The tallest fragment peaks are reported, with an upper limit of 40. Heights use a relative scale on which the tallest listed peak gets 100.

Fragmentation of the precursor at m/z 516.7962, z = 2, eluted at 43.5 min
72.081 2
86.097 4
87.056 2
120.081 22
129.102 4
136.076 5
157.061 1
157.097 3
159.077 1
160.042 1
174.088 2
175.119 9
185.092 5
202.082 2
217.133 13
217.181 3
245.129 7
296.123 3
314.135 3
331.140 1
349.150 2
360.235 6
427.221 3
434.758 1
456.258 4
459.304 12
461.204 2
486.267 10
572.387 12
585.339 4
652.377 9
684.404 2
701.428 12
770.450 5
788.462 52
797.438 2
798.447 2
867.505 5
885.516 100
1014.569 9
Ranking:
1. FPSEIVGKR (0.99)
Modified residues: none
Monoisotopic mass: 1031.5764 Da
Error: +1.4 ppm
Bonds covered: 7 of 8
Species: Homo sapiens
Residues whose order the peaks leave open: G7-K8
Fragment annotation:
Imm-V	72.081
Imm-L/I	86.097
Imm-F	120.081
int. VG-CO	129.102
int. VG	157.097
y1	175.119
int. PS	185.092
a2	217.133
b2	245.129
int. PSE-H2O	296.123
int. PSE	314.135
y3	360.235
int. PSEI	427.221
y4	459.304
b4	461.204
y5	572.387
y6-NH3	684.404
y6	701.428
y7-H2O	770.450
y7	788.462
y8-H2O	867.505
y8	885.516

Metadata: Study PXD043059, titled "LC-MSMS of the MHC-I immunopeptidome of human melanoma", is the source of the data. In terms of species, the sample is from Homo sapiens. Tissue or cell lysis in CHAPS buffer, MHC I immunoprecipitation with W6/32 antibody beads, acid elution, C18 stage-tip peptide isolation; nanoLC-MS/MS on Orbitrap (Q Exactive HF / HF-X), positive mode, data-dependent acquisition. Sample conditions: extract: MHC class I immunoprecipitated peptides. The peptides were analyzed without enzymatic digestion.